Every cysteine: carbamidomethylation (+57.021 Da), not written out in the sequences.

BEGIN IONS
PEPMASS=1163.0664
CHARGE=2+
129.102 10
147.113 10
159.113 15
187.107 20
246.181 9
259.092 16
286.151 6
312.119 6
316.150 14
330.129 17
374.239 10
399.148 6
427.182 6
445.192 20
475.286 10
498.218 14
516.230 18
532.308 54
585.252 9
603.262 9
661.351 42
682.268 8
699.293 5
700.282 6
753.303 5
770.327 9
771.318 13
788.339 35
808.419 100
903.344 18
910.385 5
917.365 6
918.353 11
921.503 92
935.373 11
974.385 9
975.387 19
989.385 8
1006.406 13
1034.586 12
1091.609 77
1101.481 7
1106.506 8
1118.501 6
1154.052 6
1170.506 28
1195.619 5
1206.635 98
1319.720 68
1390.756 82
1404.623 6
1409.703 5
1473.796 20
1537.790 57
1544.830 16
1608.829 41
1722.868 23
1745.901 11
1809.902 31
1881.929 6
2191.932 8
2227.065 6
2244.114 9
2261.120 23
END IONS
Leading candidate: SVEEASNAM[Oxidation]ALDGIIFEGTQVK
Match confidence: 99%
Modifications: oxidation on M9 | Calculated mass: 2324.1206 Da | Backbone bonds with an ion: 20 of 21 | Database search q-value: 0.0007 | Precursor neutral mass: 2324.118 Da | Residues whose order the peaks leave open: S1-V2
Labelled peaks: [(147.113, "y1"), (246.181, "y2"), (374.239, "y3"), (475.286, "y4"), (532.308, "y5"), (661.351, "y6"), (808.419, "y7"), (921.503, "y8"), (1034.586, "y9"), (1091.609, "y10"), (1206.635, "y11"), (1319.720, "y12"), (1390.756, "y13"), (1537.790, "y14"), (1608.829, "y15"), (1722.868, "y16"), (1809.902, "y17"), (187.107, "b2"), (316.150, "b3"), (445.192, "b4"), (516.230, "b5"), (603.262, "b6"), (788.339, "b8"), (935.373, "b9"), (1006.406, "b10"), (1404.623, "b14"), (129.102, "y1-18"), (1473.796, "y14-64"), (1544.830, "y15-64"), (1745.901, "y17-64"), (427.182, "b4-18"), (498.218, "b5-18"), (585.252, "b6-18"), (699.293, "b7-18"), (700.282, "b7-17"), (770.327, "b8-18"), (771.318, "b8-17"), (917.365, "b9-18"), (918.353, "b9-17"), (989.385, "b10-17"), (1101.481, "b11-18"), (159.113, "a2"), (1154.052, "p-18(2+)"), (259.092, "EE internal"), (312.119, "EEA-18 internal"), (330.129, "EEA internal")]

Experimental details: The sample analysed here came from Nicotiana benthamiana. Sample conditions: material: leaf nuclear fractions and isolated Cajal bodies; extract: fluorescence-activated sorted nuclei and particles, crosslink reversed; method: label-free, Orbitrap Exploris 480, top20 HCD; pooled peak list. For digestion, trypsin was used. The software merged each recognised isotope cluster into one peak at charge 1.